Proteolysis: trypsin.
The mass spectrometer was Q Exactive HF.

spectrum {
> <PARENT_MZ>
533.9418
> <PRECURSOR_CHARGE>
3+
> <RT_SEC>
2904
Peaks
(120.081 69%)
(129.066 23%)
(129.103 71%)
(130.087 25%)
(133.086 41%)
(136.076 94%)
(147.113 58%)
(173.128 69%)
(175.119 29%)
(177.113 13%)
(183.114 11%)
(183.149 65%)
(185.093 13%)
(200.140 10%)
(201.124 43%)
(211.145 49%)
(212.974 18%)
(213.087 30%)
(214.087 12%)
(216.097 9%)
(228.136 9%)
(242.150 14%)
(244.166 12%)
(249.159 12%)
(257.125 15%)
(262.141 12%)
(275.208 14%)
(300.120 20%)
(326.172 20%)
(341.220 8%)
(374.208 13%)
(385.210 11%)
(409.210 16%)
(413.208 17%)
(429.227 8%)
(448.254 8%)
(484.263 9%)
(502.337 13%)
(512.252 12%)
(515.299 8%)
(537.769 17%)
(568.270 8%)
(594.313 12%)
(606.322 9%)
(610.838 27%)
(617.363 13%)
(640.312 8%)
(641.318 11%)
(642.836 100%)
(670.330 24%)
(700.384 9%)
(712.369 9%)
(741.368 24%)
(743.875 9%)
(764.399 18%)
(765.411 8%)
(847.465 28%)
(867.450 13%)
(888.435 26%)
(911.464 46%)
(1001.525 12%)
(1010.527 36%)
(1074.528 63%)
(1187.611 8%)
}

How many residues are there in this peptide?
13 amino acid residues.

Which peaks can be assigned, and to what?
120.081 [Imm-F], 129.103 [y1-H2O], 130.087 [y1-NH3], 136.076 [Imm-Y], 147.113 [y1], 173.128 [a2], 183.114 [b2-H2O], 183.149 [PL-CO internal], 185.093 [DP-CO internal], 200.140 [NL-CO internal], 201.124 [b2], 211.145 [PL internal], 213.087 [DP internal], 228.136 [NL internal], 275.208 [y2], 300.120 [SDP internal], 326.172 [DPL internal], 374.208 [PLY internal], 385.210 [a4], 413.208 [b4], 502.337 [y4], 537.769 [y8^2], 594.313 [y9^2], 610.838 [y10-CH4SO^2], 617.363 [y5], 642.836 [y10^2], 743.875 [y12^2], 764.399 [y6], 847.465 [y7-CH4SO], 911.464 [y7], 1010.527 [y8-CH4SO], 1074.528 [y8], 1187.611 [y9]

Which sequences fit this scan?
1) ISDPLYFM(ox)DNLKK: very strong, 99%

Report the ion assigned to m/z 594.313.
The peak at m/z 594.313 is assigned to y9^2, which represents the last 9 residues (LYFMDNLKK), charge 2+.